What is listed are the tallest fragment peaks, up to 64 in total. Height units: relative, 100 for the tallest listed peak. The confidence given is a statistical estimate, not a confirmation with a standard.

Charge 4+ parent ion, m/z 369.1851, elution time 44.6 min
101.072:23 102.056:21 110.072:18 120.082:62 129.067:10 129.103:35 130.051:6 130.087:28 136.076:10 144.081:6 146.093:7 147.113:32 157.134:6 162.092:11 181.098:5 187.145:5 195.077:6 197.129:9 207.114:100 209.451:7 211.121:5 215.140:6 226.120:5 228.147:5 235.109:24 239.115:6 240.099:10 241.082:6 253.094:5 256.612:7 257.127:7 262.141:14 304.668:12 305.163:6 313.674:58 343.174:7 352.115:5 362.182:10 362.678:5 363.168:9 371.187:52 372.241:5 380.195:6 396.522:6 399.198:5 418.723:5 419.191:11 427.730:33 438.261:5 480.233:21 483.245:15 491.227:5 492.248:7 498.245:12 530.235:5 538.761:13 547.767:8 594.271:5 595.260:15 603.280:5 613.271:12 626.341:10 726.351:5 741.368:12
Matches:
#1 SFQQELDARHDK - confident, 99%
Modifications: none
Chemical formula: C62H96N20O22
Error: +7.1 ppm
Backbone bonds with an ion: 9 of 11
Protein match: Translin-associated protein X (TSNAX, Q99598)
Species: Homo sapiens
Assigned peaks: Imm-Q at 101.072; Imm-E at 102.056; Imm-H at 110.072; Imm-F at 120.082; y1-H2O at 129.103; y1-NH3 at 130.087; y1 at 147.113; a2 at 207.114; y5+++ at 209.451; internal AR at 228.147; b2 at 235.109; internal HD at 253.094; internal QQ at 257.127; y2 at 262.141; y5-H2O++ at 304.668; y5-NH3++ at 305.163; y5++ at 313.674; internal DAR at 343.174; y6-H2O++ at 362.182; y6-NH3++ at 362.678; b3 at 363.168; y6++ at 371.187; y3 at 399.198; y7-H2O++ at 418.723; y7++ at 427.730; internal DARH at 480.233; y8-H2O++ at 483.245; b4 at 491.227; y8++ at 492.248; y9-NH3++ at 547.767; y5 at 626.341; y6 at 741.368

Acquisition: Sample from Homo sapiens. For digestion, trypsin was used. Ions fragmented via HCD.